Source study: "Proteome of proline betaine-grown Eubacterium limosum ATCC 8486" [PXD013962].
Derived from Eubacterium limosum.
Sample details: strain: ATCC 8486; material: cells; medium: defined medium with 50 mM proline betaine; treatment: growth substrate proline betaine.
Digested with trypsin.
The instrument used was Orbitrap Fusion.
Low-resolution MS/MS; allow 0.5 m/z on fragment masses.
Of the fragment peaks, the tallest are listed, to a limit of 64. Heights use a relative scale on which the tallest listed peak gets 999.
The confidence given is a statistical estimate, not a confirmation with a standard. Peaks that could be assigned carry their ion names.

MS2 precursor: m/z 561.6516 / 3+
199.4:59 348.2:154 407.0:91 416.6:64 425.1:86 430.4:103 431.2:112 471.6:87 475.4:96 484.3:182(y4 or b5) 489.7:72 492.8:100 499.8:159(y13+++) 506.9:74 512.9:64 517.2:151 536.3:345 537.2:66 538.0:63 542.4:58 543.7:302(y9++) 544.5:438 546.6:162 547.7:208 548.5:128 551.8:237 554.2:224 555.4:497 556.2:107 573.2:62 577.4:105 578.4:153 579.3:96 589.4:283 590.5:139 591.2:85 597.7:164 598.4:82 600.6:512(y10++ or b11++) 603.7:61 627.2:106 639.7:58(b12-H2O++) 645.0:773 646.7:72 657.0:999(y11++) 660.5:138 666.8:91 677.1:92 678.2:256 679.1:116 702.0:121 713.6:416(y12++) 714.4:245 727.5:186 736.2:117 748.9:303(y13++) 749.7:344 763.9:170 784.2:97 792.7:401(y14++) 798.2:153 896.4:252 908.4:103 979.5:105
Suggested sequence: VSALLLGC(+57.02)THFPIVR
Certainty: 99%
Alternatives: none in contention
PTMs: carbamidomethylation on C8
Molecular formula: C77H127N21O19S
Theoretical neutral mass: 1681.9338 Da
Intensity explained: 28%
Bonds covered: 5 of 14
Protein match: Glutamate racemase (murI, A0ABT5UPL3)
Protein's organism: Eubacterium limosum
Neutral mass: 1681.933 Da